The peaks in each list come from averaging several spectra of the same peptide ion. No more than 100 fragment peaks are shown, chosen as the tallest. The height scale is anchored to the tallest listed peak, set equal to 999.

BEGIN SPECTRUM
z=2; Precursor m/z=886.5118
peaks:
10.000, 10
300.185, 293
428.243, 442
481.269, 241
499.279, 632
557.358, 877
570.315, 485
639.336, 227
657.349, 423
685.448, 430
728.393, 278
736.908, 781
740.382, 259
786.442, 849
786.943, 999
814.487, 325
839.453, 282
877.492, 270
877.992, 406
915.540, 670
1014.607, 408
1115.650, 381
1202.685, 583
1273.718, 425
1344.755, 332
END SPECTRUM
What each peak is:
557.36	y(5)
685.45	y(6) +K
814.49	y(7) +E
915.54	y(8) +T
1014.61	y(9) +V
1115.65	y(10) +T
1202.69	y(11) +S
1273.72	y(12) +A
1344.76	y(13) +A
736.91	y(14)²⁺ +Q
786.44	y(15)²⁺ +V
300.19	b(3) +SIV
428.24	b(4) +Q
499.28	b(5) +A
570.32	b(6) +A
657.35	b(7) +S
728.39	y(14)-NH3²⁺
481.27	b(5)-H2O
639.34	b(7)-H2O
740.38	b(8)-H2O
839.45	b(9)-H2O
877.49	precursor-H2O²⁺
877.99	precursor-NH3²⁺
786.94	y(15)²⁺ iso1
Best match: SIVQAASTVTEKPLTVK [99%]
Modified residues: none
Elemental formula: C78H138N20O26
Explained intensity: 100%
Bonds covered: 11 of 16
Order not shown by the fragments: S1-I2, P13-K17

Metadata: The sample under study is from Zea mays. How were the ions fragmented? By CID.